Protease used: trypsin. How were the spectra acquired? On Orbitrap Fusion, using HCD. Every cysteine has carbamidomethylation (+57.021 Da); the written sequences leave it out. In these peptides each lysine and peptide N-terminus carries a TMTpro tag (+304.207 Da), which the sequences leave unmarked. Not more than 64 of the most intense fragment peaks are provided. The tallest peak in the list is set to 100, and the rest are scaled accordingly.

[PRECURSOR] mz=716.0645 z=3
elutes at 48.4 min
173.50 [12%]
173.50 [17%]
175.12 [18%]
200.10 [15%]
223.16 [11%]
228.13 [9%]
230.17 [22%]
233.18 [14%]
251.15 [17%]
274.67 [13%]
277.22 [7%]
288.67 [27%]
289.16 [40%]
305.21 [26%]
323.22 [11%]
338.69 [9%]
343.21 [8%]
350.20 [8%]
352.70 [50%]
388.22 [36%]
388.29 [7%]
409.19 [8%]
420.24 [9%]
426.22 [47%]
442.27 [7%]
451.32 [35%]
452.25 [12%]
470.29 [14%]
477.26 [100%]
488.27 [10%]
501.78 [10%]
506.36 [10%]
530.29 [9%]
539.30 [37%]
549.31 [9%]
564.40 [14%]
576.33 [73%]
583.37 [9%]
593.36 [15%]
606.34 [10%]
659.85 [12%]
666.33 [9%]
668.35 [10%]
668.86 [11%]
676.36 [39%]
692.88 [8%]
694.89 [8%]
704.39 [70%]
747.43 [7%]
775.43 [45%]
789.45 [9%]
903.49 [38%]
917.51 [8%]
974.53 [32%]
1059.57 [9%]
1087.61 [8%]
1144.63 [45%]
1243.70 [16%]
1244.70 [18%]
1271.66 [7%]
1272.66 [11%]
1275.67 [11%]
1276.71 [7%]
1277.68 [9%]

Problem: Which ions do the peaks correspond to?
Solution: 477.26 b2+; 576.33 b3+; 704.39 b4+; 426.22 y4+; 1144.63 y11+; 775.43 b5+; 289.16 y3+; 676.36 y6+; 903.49 b6+; 539.30 y5+; 974.53 y9+; 305.21 whole tag; 175.12 y1+; 1244.70 y12+ iso1; 251.15 int. LH; 1243.70 y12+; 200.10 int. QA; 223.16 int. LH-CO; 228.13 int. VQ; 338.69 y6++; 1059.57 b8+; 789.45 y7+; 917.51 y8+; 1087.61 y10+; 409.19 y4-NH3+; 747.43 a5+

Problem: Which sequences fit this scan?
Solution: GDVQAQVGLGQLHLHGGR
Estimated confidence: confident, 99%
Alternative assignments: none in contention

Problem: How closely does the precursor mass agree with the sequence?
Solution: Taking 716.0649 as the calculated m/z, the error equals -0.5 ppm.

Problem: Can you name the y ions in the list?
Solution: y1, y3, y4, y5, y6, y7, y8, y9, y10, y11 and y12.

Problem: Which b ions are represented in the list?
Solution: b2, b3, b4, b5, b6 and b8.

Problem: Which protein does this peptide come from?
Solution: Protein sel-1 homolog 1 (Sel1l, Q80Z70), residues 371 to 388; it is shared, with other genes numbering 1.